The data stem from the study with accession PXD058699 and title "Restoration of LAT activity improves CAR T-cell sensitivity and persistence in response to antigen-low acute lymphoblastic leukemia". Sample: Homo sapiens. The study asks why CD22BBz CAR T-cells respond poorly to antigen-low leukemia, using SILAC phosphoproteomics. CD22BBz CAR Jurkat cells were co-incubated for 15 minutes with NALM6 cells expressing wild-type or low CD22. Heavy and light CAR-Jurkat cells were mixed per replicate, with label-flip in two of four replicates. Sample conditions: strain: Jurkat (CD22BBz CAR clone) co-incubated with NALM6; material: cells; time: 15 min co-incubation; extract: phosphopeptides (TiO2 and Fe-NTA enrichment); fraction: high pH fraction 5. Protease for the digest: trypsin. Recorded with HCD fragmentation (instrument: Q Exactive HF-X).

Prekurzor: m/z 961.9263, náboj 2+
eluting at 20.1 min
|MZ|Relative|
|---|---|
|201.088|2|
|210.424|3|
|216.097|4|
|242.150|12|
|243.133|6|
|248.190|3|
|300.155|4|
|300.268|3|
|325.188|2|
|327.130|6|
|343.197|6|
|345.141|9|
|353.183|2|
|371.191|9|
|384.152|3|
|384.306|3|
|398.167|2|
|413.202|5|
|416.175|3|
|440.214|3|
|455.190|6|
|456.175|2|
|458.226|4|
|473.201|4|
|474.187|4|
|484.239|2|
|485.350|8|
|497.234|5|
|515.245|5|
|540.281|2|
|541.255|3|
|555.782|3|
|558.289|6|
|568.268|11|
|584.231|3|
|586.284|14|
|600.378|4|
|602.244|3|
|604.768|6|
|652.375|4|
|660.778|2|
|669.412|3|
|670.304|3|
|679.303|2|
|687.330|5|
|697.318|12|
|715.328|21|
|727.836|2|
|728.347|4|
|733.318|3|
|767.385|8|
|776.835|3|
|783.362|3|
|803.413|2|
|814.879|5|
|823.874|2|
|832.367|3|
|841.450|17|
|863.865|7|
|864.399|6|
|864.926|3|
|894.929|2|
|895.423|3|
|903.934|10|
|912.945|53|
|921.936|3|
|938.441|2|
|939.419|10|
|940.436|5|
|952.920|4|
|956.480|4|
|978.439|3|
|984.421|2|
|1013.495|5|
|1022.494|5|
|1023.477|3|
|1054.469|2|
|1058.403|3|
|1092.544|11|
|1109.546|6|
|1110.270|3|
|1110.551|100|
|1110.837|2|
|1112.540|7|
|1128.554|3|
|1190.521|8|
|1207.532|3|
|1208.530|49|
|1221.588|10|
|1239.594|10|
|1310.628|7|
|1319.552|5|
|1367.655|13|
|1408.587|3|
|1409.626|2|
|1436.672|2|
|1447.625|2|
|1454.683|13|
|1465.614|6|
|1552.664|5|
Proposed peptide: AGLESGAEPGDGDS(ph)DTTK(+4)K(+4)
Confidence: confident, 99%
Runners-up: none found
Calculated mass: 1921.8394 Da
Error: -0.7 ppm
Intensity explained: 74%
Protein: H/ACA ribonucleoprotein complex subunit DKC1 (DKC1, O60832)
Taxon: Homo sapiens
Order not shown by the fragments: A1-L3, P9-G10, G12-D13, T17-K19
Peak identities: y3 = 384.306 | y4 = 485.350 | y5 = 600.378 | y6 = 767.385 | y8 = 939.419 | y9 = 1054.469 | y11 = 1208.530 | y11²⁺ = 604.768 | y13 = 1408.587 | y14 = 1465.614 | y14²⁺ = 733.318 | y15 = 1552.664 | y15²⁺ = 776.835 | b3 = 242.150 | b4 = 371.191 | b5 = 458.226 | b6 = 515.245 | b7 = 586.284 | b8 = 715.328 | b11 = 984.421 | y6-H3PO4 = 669.412 | y7-H2O = 864.399 | y8-H3PO4 = 841.450 | y9-H3PO4 = 956.480 | y10-H3PO4 = 1013.495 | y11-H3PO4 = 1110.551 | y11-H2O = 1190.521 | y11-H3PO4²⁺ = 555.782 | y12-H3PO4 = 1239.594 | y12-H2O = 1319.552 | y12-NH3²⁺ = 660.778 | y13-H3PO4 = 1310.628 | y14-H3PO4 = 1367.655 | y14-H2O = 1447.625 | y15-H3PO4 = 1454.683 | y15-H3PO4²⁺ = 727.836 | y16-H2O²⁺ = 832.367 | b4-H2O = 353.183 | b5-H2O = 440.214 | b6-H2O = 497.234 | b7-H2O = 568.268 | b8-H2O = 697.318 | a4 = 343.197 | a7 = 558.289 | a8 = 687.330 | prec-H3PO4²⁺ = 912.945 | prec-H2O²⁺ = 952.920 | AE internal = 201.088 | SGA internal = 216.097 | LE internal = 243.133 | GLE internal = 300.155 | PGDG internal = 327.130 | ESGA internal = 345.141